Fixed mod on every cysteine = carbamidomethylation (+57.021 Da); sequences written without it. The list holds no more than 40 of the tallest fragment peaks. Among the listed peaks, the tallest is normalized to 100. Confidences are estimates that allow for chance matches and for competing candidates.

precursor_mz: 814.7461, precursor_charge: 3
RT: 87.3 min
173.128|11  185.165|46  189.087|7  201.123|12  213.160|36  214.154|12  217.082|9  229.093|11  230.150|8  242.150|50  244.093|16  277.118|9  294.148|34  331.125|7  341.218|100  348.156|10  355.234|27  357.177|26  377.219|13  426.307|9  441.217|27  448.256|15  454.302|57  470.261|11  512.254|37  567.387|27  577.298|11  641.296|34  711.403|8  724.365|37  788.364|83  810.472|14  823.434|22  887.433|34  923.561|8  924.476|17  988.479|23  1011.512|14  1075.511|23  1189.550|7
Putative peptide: VLQLIQDLSENNSTVFEAFM[Oxidation]K (99%)
Molecular formula: C108H172N26O36S
Error: +0.7 ppm
Explained intensity: 97%
Observed mass: 2441.216 Da
Labelled peaks:
294.15,y2
441.22,y3
512.25,y4
641.30,y5
788.36,y6
887.43,y7
988.48,y8
1075.51,y9
1189.55,y10
213.16,b2
341.22,b3
454.30,b4
567.39,b5
810.47,b7
923.56,b8
230.15,y2-CH4SO
277.12,y2-NH3
377.22,y3-CH4SO
448.26,y4-CH4SO
577.30,y5-CH4SO
724.37,y6-CH4SO
823.43,y7-CH4SO
1011.51,y9-CH4SO
185.17,a2
426.31,a4
173.13,int. LS-CO
189.09,int. ST
201.12,int. LS
214.15,int. LQ-CO
217.08,int. SE
229.09,int. NN
242.15,int. LQ
244.09,int. QD
331.13,int. SEN
348.16,int. FEA
355.23,int. LQL
357.18,int. IQD
470.26,int. LIQD

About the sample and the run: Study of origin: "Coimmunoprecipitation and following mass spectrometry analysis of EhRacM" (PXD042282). This one is from Entamoeba histolytica HM-1:IMSS. Conditions of this sample: strain: HM-1:IMSS; material: trophozoites; genotype: HA-EhRacM overexpression; treatment: DSP crosslinking; medium: BIS medium; extract: anti-HA co-immunoprecipitation eluate. Proteolysis: trypsin. The instrument was Orbitrap Fusion Lumos.